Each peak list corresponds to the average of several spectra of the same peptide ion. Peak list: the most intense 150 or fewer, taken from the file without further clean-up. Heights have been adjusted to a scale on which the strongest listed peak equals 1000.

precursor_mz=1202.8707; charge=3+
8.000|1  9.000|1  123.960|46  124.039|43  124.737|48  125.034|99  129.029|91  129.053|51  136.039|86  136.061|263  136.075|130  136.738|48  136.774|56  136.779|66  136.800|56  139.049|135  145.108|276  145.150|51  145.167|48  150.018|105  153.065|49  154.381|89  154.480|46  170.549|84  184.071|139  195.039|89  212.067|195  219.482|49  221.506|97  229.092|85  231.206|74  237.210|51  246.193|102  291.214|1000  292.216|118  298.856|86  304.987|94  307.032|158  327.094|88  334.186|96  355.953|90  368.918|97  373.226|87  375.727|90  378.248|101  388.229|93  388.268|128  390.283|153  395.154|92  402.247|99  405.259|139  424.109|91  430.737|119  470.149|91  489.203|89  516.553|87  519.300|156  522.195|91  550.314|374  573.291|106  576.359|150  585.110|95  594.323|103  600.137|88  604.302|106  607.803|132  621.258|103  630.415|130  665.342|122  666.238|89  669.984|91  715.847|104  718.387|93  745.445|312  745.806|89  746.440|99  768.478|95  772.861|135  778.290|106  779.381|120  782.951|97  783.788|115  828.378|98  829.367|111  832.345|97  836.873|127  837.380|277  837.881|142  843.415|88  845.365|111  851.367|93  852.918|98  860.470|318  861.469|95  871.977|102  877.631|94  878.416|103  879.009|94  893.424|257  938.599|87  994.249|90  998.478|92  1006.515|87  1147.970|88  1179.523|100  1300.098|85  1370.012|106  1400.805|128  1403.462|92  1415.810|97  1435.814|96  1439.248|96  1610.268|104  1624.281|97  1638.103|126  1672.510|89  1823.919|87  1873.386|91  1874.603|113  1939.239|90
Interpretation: (itraq4)-NVK(itraq4)DDGNNS(ph)SENEVGGNNDVSSLNNDC(cam)VK(itraq4), probability 90% or (itraq4)-NVK(itraq4)DDGNNSS(ph)ENEVGGNNDVSSLNNDC(cam)VK(itraq4), probability 5%
Modifications: an iTRAQ 4-plex tag on the N-terminus, an iTRAQ 4-plex tag on K3, phosphorylation on S9, carbamidomethylation on C27 and an iTRAQ 4-plex tag on K29; Theoretical neutral mass: 3605.5903 Da; Share of listed intensity explained: 34%
Peak identities (first sequence):
291.214 → y1
390.283 → y2
550.314 → y3
665.342 → y4
779.381 → y5
893.424 → y6
1006.515 → y7
630.415 → b3
745.445 → b4
373.226 → b4++
860.470 → b5
430.737 → b5++
573.291 → b8++
607.803 → b9-H3PO4++
715.847 → b11-H3PO4++
772.861 → b12-H3PO4++
837.380 → b13-H3PO4++
229.092 → GGN internal
145.108 → cleaved tag
292.216 → y1 isotope
746.440 → b4 isotope
837.881 → b13-H3PO4++ isotope
861.469 → b5 isotope

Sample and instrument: This sample is of Plasmodium falciparum origin. How were the ions fragmented? By HCD.